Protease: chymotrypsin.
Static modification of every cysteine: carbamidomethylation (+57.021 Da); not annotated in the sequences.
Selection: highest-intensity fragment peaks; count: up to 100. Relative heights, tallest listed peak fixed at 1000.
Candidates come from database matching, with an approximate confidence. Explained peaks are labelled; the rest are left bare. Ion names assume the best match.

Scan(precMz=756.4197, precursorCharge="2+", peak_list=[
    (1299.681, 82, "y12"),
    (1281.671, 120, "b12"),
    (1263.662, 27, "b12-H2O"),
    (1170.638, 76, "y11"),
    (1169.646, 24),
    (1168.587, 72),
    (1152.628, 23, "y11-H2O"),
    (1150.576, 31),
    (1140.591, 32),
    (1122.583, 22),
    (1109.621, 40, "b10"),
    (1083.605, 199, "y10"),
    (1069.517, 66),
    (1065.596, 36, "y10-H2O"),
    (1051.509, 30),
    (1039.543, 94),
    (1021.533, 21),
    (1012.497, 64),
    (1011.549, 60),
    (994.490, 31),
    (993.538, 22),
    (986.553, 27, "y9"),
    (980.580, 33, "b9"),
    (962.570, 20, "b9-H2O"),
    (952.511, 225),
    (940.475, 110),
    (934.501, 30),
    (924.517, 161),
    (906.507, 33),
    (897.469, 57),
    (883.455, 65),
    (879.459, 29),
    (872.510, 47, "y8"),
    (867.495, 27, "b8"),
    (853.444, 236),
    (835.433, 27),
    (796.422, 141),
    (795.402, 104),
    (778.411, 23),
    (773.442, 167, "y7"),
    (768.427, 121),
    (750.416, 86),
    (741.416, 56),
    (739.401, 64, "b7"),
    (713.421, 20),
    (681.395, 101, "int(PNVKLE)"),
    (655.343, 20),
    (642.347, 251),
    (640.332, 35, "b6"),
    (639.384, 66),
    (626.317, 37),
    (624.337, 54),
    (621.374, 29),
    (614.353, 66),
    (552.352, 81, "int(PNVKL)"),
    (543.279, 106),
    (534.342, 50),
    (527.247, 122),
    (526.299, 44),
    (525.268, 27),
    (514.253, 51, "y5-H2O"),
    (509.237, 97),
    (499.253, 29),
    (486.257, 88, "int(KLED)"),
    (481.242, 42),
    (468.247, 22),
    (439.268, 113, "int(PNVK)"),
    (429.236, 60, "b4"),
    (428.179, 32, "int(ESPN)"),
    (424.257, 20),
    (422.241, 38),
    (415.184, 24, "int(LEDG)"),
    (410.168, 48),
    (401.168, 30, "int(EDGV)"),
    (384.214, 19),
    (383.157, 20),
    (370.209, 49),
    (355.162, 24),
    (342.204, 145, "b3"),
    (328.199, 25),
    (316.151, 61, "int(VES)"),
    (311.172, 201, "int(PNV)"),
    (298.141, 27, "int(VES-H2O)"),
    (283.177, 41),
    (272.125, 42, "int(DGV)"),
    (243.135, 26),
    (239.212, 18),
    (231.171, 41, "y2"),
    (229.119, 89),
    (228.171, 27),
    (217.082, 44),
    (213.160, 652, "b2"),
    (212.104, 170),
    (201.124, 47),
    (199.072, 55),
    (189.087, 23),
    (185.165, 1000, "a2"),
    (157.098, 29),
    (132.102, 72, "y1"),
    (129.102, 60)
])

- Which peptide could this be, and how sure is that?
  * IVESPNVKLEDGVL 99%

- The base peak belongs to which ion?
  The ion a2 accounts for m/z 185.165: the first 2 residues (IV), charge 1+, minus CO.

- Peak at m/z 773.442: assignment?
  m/z 773.442 is identified as y7, representing the last 7 residues (KLEDGVL), charge 1+.